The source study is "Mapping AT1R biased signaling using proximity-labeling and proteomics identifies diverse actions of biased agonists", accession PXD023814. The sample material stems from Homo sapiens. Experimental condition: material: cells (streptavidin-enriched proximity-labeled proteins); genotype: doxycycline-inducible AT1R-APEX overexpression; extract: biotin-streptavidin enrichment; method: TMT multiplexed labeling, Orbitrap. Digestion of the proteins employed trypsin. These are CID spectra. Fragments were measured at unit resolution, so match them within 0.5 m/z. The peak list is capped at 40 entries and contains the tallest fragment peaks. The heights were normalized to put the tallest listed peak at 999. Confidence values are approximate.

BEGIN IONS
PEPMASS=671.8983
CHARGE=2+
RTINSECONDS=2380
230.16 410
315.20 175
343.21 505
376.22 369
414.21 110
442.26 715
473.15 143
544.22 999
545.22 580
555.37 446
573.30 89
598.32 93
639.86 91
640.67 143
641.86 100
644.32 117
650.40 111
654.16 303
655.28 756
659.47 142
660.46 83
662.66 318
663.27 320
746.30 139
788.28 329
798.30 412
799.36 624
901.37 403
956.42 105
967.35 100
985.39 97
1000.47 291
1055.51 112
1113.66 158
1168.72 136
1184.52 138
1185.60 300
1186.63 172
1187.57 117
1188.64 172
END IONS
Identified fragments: y6^2 = 343.21, y7 = 798.30, precursor-H2O^2 = 662.66, b4 = 659.47, b5 = 746.30, b9 = 1168.72, b8 = 1055.51, b7 = 956.42
Possible peptides:
1) [+229.1629]-SLDNSPLVIR (confidence 95%)
Modifications: a TMT 6/10/11-plex tag on the N-terminus
Formula: C56[13C]4H104N15[15N]O18
Precursor error: +0.1 ppm
Explained intensity: 17%
Source protein: Protocadherin Fat 3 (FAT3, Q8TDW7)
Position in protein: 1790-1799
Species: Homo sapiens
Order not shown by the fragments: S1-D3, P6-L7